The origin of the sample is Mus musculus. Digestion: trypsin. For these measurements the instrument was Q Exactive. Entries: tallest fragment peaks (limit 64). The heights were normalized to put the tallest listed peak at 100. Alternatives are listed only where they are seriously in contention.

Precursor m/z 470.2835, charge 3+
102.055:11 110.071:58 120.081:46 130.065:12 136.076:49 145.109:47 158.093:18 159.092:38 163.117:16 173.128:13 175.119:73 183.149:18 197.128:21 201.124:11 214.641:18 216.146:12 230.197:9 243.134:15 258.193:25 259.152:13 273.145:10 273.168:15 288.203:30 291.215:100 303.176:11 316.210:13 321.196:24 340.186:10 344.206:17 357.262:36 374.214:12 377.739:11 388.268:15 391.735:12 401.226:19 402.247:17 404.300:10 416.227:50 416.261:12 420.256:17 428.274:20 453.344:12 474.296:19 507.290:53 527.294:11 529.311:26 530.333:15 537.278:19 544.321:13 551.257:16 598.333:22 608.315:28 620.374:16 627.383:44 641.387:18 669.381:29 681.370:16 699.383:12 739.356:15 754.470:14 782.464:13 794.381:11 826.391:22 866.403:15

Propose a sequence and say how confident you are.
[+144.1021]-ERPAAIPIEIR, probability 0.99

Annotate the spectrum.
| m/z | ion |
|---|---|
| 175.119 | y1+ |
| 145.109 | intact tag |
| 627.383 | y5+ |
| 288.203 | y2+ |
| 669.381 | b5+ |
| 641.387 | a5+ |
| 158.093 | y1-NH3+ |
| 530.333 | y4+ |
| 754.470 | a6+ |
| 782.464 | b6+ |
| 391.735 | b6++ |
| 102.055 | E immonium |

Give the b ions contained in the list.
b5 and b6.

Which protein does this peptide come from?
Serine/threonine-protein kinase 38-like (Stk38l, Q7TSE6), residues 393 to 403.